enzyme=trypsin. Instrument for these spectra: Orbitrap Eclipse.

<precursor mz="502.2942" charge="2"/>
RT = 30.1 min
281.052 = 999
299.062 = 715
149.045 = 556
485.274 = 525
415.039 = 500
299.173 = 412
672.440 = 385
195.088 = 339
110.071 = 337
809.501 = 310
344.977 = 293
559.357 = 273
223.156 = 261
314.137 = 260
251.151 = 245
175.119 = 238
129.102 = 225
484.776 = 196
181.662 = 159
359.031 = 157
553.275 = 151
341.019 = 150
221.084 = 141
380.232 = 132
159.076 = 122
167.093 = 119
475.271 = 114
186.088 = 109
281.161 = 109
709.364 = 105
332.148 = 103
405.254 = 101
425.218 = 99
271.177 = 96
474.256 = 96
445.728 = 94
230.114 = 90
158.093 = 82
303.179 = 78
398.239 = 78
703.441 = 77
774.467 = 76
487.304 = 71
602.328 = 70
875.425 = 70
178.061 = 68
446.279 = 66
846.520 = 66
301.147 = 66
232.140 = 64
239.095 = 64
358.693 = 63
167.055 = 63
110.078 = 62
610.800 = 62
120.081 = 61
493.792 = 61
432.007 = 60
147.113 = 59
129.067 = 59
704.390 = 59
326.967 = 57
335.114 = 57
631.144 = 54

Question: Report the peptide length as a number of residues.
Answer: Number of residues: 9.

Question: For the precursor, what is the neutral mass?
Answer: 1002.574 Da, which is the difference m/z − 1.00728 multiplied by 2.

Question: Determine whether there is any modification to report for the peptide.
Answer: No, there is none to report.

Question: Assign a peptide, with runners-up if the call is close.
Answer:
1. GHHLIVTAR (0.99)

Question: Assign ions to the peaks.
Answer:
* 110.07 = H immonium
* 158.09 = y1-NH3+
* 167.09 = a2+
* 175.12 = y1+
* 195.09 = b2+
* 271.18 = y5-H2O++
* 314.14 = b3-H2O+
* 332.15 = b3+
* 405.25 = y7++
* 559.36 = y5+
* 672.44 = y6+
* 809.50 = y7+

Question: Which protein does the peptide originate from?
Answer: Probable short-chain type dehydrogenase/reductase (Rv2509, I6Y9I3), residues 33 to 41.